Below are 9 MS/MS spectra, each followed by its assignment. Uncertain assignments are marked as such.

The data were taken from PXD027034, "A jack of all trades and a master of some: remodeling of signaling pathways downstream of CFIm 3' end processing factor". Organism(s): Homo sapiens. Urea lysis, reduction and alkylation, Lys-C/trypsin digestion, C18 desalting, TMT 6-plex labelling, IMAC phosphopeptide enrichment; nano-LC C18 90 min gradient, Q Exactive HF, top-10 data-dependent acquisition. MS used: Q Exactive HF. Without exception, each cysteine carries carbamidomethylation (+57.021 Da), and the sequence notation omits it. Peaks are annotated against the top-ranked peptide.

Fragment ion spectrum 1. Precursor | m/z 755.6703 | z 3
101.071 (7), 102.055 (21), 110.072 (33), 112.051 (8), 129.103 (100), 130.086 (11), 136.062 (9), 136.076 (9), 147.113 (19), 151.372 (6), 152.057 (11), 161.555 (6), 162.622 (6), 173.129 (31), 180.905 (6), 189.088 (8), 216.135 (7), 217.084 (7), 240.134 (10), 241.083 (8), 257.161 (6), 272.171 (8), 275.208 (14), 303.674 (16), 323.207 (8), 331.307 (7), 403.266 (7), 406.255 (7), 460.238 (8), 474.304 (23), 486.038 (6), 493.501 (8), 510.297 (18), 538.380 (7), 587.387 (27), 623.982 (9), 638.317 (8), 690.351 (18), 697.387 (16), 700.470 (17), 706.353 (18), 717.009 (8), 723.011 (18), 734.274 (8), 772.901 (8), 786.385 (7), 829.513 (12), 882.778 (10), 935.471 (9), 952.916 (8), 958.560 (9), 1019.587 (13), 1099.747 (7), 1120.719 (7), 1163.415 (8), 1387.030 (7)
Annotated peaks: none
Call: none found

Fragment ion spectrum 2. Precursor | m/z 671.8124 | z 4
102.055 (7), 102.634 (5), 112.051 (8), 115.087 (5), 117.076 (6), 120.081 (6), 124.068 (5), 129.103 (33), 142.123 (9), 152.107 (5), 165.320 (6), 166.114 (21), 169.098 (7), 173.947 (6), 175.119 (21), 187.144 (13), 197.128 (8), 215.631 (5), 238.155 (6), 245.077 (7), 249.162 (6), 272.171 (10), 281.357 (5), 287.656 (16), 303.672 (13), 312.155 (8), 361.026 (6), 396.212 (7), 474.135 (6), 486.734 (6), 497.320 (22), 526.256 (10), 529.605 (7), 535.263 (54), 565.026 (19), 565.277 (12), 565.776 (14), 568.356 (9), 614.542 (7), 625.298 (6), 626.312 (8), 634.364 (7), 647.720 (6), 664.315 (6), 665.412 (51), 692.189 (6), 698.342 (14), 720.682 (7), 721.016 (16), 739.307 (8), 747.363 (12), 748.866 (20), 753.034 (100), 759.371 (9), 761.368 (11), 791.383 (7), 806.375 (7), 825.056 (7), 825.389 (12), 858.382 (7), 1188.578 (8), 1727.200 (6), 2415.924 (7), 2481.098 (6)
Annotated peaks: none
Call: none found

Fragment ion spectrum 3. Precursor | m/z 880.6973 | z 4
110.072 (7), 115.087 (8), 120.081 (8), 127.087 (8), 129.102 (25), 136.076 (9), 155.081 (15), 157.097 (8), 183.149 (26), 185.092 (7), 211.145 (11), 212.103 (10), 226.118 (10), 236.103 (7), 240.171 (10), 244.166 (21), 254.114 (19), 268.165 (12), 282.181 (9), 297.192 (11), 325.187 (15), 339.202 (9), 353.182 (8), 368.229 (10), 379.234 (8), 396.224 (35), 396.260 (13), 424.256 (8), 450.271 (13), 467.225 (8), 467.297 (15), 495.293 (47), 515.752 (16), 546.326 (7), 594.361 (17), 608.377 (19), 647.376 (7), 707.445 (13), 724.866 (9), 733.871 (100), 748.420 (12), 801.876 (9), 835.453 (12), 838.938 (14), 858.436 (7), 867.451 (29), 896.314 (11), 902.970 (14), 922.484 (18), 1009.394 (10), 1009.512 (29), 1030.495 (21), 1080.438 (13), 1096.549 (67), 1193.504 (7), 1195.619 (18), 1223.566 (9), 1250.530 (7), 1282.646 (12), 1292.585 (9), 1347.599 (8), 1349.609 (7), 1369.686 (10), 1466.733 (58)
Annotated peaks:
733.871	y15(2+)
1096.549	y11
1466.733	y15
495.293	b6
867.451	y18(2+)
1009.512	y10
183.149	internal PL-CO
129.102	a2
244.166	y2
922.484	y9
1195.619	y12
594.361	b7
467.297	a6
325.187	internal GGPL
155.081	internal GP
902.970	y19(2+)
838.938	y17(2+)
707.445	b8
396.260	a5
835.453	y8
268.165	internal GPL
748.420	y7
1282.646	y13
211.145	internal PL
226.118	internal AGP
212.103	internal GGP
1369.686	y14
724.866	y15-H2O(2+)
339.202	internal GPLA
282.181	internal PLA
801.876	b16(2+)
127.087	internal GP-CO
157.097	b2
424.256	b5
546.326	y5
647.376	y6
185.092	internal PS
Call: VGGPLAVLGPS(ph)RSSEDLAGPLPSSVSSSSTTSSKPK - very low; VGGPLAVLGPSRSS(ph)EDLAGPLPSSVSSSSTTSSKPK - very low; VGGPLAVLGPSRS(ph)SEDLAGPLPSSVSSSSTTSSKPK - very low

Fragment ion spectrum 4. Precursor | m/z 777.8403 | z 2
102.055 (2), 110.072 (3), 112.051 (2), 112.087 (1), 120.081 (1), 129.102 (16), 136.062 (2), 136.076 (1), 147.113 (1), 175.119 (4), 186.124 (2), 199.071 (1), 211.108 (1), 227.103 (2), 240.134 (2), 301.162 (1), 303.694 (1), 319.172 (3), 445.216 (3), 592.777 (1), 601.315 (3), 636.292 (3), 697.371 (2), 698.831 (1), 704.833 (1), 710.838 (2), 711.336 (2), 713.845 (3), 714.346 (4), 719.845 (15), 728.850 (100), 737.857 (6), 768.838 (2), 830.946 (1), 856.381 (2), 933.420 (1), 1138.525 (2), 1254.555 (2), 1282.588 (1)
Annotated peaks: none
Call: none found

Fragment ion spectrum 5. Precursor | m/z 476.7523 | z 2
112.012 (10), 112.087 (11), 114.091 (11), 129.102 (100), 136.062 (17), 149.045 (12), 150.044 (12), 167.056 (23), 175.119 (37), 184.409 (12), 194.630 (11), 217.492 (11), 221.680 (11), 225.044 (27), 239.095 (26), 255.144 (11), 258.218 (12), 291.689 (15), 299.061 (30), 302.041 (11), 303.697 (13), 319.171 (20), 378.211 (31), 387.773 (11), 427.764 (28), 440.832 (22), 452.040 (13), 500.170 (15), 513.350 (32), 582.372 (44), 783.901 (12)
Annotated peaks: none
Call: no reliable match

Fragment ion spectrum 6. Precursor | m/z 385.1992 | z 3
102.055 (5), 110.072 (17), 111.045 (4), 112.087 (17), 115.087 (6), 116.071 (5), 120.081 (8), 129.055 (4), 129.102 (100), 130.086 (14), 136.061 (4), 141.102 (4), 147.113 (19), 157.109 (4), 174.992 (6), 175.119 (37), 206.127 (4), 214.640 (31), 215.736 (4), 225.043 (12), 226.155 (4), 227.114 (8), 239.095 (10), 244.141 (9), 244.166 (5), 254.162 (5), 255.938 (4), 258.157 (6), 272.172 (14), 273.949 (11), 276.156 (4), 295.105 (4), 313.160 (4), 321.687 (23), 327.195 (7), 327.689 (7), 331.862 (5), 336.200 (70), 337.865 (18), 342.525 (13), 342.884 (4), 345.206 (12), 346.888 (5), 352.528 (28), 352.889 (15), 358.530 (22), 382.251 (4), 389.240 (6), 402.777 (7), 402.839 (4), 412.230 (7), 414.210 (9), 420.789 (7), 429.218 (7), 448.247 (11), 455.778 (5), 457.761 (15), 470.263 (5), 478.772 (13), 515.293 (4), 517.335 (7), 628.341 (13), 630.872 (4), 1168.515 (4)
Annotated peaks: none
Call: not identified

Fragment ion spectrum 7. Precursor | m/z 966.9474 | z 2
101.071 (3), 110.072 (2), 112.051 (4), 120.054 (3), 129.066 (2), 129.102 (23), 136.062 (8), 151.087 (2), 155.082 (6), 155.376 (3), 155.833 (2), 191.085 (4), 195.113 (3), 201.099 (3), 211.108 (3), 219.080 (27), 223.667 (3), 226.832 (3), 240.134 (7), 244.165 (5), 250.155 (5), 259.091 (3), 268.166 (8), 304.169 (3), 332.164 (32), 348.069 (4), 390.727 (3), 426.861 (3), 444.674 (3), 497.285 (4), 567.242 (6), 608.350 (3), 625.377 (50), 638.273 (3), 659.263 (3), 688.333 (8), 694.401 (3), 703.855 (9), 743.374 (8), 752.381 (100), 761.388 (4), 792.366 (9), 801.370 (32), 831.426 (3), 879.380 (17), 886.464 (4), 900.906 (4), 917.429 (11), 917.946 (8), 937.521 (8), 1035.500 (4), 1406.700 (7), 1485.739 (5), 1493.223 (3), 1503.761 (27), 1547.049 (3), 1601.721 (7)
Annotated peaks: none
Call: unidentified

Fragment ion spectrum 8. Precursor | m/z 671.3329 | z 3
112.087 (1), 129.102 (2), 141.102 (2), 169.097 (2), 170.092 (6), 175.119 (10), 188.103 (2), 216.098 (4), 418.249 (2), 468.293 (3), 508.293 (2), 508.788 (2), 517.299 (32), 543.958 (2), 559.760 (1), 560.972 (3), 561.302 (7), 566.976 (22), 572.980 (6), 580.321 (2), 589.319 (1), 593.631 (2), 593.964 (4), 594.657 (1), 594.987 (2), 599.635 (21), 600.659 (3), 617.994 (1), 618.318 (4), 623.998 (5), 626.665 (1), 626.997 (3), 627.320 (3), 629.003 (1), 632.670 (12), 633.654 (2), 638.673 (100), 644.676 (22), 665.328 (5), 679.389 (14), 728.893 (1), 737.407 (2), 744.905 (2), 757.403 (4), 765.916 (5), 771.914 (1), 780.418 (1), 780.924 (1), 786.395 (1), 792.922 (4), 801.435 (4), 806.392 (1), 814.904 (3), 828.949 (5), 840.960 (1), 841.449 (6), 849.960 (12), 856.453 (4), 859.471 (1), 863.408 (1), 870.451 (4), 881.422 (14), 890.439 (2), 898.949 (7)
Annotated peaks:
638.673	parent-H3PO4(3+)
517.299	y9(2+)
599.635	y17(3+)
679.389	y6
881.422	b11-H3PO4
849.960	y17-H3PO4(2+)
175.119	y1
898.949	y17(2+)
665.328	parent-H2O(3+)
765.916	y15-H3PO4(2+)
216.098	b3
801.435	y16-H3PO4(2+)
870.451	b19-H3PO4(2+)
618.318	b14-H3PO4(2+)
814.904	y15(2+)
468.293	y4
418.249	y7(2+)
508.788	y9-NH3(2+)
169.097	internal PA
580.321	y11-H3PO4(2+)
737.407	y14-H3PO4(2+)
508.293	y9-H2O(2+)
188.103	a3
890.439	y17-NH3(2+)
141.102	internal PA-CO
806.392	y15-NH3(2+)
786.395	y14(2+)
112.087	immonium R-NH3
Call: GGTPAGSARGS(ph)PTRPNPPVR - fairly high; GGTPAGS(ph)ARGSPTRPNPPVR - very low

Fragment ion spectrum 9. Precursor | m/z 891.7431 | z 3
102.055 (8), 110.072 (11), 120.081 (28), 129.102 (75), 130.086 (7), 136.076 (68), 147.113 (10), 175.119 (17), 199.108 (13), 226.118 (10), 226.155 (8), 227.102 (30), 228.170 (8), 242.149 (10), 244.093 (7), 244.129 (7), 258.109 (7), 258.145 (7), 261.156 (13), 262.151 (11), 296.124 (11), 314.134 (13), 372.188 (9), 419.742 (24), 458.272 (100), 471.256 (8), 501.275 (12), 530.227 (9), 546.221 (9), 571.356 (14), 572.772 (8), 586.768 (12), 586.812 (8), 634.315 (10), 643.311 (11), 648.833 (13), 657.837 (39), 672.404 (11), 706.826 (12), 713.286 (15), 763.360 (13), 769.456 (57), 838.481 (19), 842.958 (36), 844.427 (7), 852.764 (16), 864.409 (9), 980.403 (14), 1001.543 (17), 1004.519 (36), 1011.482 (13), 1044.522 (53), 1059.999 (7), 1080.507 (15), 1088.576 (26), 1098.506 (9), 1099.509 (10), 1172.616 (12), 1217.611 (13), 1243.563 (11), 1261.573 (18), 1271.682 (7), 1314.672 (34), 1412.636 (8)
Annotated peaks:
458.272	y4
136.076	immonium Y
769.456	y7
657.837	y12-H3PO4(2+)
1314.672	y12-H3PO4
227.102	internal PE
120.081	immonium F
1088.576	y10-H3PO4
419.742	y8-H3PO4(2+)
838.481	y8-H3PO4
1261.573	b10
1001.543	y9-H3PO4
175.119	y1
1080.507	b9-H2O
571.356	y5
199.108	internal PT
314.134	internal PES
763.360	b6
1217.611	y11-H3PO4
1011.482	b8
501.275	y9-H3PO4(2+)
706.826	y12(2+)
296.124	internal PES-H2O
262.151	y2
672.404	y6
1243.563	b10-H2O
634.315	b5
226.118	b2-NH3
1099.509	y9
864.409	b7
1098.506	b9
372.188	b3
471.256	b4
102.055	immonium E
1412.636	y12
244.093	internal NE
Call: KNEVYETFSYPESYS(ph)PTLPVSR - high